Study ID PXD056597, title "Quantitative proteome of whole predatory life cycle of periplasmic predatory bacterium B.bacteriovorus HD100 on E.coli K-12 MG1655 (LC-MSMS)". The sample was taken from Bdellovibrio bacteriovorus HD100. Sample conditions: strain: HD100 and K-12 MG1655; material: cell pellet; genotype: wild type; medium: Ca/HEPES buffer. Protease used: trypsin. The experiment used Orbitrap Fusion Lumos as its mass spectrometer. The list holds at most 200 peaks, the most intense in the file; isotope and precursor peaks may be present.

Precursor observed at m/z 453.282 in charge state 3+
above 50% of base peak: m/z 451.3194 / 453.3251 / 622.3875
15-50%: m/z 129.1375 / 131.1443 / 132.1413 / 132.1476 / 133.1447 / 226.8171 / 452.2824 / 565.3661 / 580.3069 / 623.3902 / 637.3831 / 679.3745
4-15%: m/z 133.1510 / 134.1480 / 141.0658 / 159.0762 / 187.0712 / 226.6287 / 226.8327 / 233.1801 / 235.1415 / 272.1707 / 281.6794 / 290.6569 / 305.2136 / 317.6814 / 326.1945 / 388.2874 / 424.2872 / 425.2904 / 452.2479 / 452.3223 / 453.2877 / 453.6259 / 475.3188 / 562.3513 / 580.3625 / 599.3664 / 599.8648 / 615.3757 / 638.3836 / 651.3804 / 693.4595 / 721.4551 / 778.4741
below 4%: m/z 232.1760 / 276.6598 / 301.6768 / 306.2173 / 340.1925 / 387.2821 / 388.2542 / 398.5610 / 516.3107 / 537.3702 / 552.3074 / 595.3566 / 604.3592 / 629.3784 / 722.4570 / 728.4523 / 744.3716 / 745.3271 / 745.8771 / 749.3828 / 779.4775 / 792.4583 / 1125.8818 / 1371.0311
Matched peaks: 451.32 -> y1 +K(tmtpro); 580.36 -> y2 +E; 637.38 -> y3 +G; 565.37 -> b2 +(tmtpro)-FL; 622.39 -> b3 +G; 721.46 -> b4 +V; 778.47 -> b5 +G; 562.35 -> y2-H2O; 281.68 -> y2-H2O^2; 424.29 -> a1; 537.37 -> a2; 693.46 -> a4; 159.08 -> internal-GE-CO; 187.07 -> internal-GE; 305.21 -> whole tag; 129.14 -> tag reporter; 131.14 -> tag reporter; 132.14 -> tag reporter; 132.15 -> tag reporter; 133.14 -> tag reporter; 133.15 -> tag reporter; 134.15 -> tag reporter; 306.22 -> whole tag isotope; 425.29 -> a1 isotope; 452.32 -> y1 isotope; 623.39 -> b3 isotope; 638.38 -> y3 isotope; 722.46 -> b4 isotope; 779.48 -> b5 isotope
Possible identities:
#1 (tmtpro)-FLGVGEK(tmtpro), probability 95%
Molecular formula: C51[13C]14H106N10[15N]4O16; Calculated mass: 1356.8262 Da; Explained intensity: 60%; Cleavages seen: 5 of 6; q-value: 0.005; From protein: Signal recognition particle protein (ffh, A0A150WJS2); Location: 271-277; Measured neutral mass: 1356.824 Da